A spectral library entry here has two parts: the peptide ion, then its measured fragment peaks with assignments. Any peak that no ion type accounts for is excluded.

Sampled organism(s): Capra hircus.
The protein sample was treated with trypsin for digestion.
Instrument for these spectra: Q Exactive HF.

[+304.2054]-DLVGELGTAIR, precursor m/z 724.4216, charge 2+
(112.087, 5) (imm(R-NH3))
(158.092, 8) (y1-NH3)
(175.119, 52) (y1)
(271.177, 12) (y2-NH3)
(288.203, 5) (y2)
(342.213, 5) (y3-NH3)
(359.240, 5) (y3)
(420.235, 100) (b1)
(505.326, 9) (a2)
(517.309, 9) (y5)
(533.319, 26) (b2)
(604.391, 6) (a3)
(630.393, 30) (y6)
(632.389, 17) (b3)
(689.410, 9) (b4)
(790.458, 5) (a5)
(816.457, 42) (y8)
(818.451, 24) (b5)
(915.526, 28) (y9)
(931.537, 6) (b6)
(988.559, 7) (b7)
(1028.610, 65) (y10)
Probability: 99%

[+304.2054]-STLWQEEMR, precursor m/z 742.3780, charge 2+
(102.055, 20) (imm(E))
(104.053, 20) (imm(M))
(158.093, 28) (y1-NH3)
(159.090, 66) (imm(W))
(175.119, 100) (y1)
(289.134, 27) (y2-NH3)
(306.160, 81) (y2)
(392.241, 34) (b1)
(435.201, 20) (y3)
(493.287, 34) (b2)
(606.373, 35) (b3)
(692.304, 33) (y5)
(878.382, 47) (y6)
(991.472, 19) (y7)
(1092.519, 38) (y8)
Probability: 99%

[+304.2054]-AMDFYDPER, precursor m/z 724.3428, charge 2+
(112.087, 3) (imm(R-NH3))
(136.076, 4) (imm(Y))
(158.092, 4) (y1-NH3)
(175.119, 44) (y1)
(199.108, 6) (internal PE-CO)
(227.102, 8) (internal PE)
(287.135, 3) (y2-NH3)
(348.250, 3) (a1)
(376.245, 20) (b1)
(383.204, 5) (y3-H2O)
(384.188, 17) (y3-NH3)
(401.214, 100) (y3)
(499.214, 3) (y4-NH3)
(507.286, 4) (b2)
(622.313, 17) (b3)
(741.390, 3) (a4)
(769.381, 5) (b4)
(826.373, 10) (y6)
(941.403, 2) (y7)
(1047.469, 6) (b6)
(1072.440, 3) (y8)
Probability: 99%

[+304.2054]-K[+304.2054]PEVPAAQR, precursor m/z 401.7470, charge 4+
(101.071, 5) (imm(Q))
(141.103, 16) (internal PA-CO)
(158.093, 6) (y1-NH3)
(169.097, 10) (internal PA)
(175.119, 25) (y1)
(199.108, 15) (internal PE-CO)
(227.102, 24) (internal PE)
(240.133, 8) (internal PAA)
(271.657, 15) (y5^2)
(369.255, 100) (b1^2)
(374.217, 14) (y3)
(445.253, 38) (y4)
(482.304, 22) (b3^2)
(525.277, 10) (y5-NH3)
(542.304, 58) (y5)
Probability: 99%

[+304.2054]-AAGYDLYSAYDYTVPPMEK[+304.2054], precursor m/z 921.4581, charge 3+
(136.076, 100) (imm(Y))
(251.102, 13) (internal YS)
(279.098, 14) (internal YD)
(305.210, 14) (tag ion)
(376.244, 24) (b1)
(404.731, 14) (y4^2)
(447.288, 10) (b2)
(451.316, 26) (y1)
(453.255, 29) (y5^2)
(580.356, 10) (y2)
(667.370, 10) (b4)
(711.391, 10) (y3)
(782.393, 75) (b5)
(808.450, 32) (y4)
(895.475, 59) (b6)
(905.506, 73) (y5)
(1058.550, 21) (b7)
Probability: 99%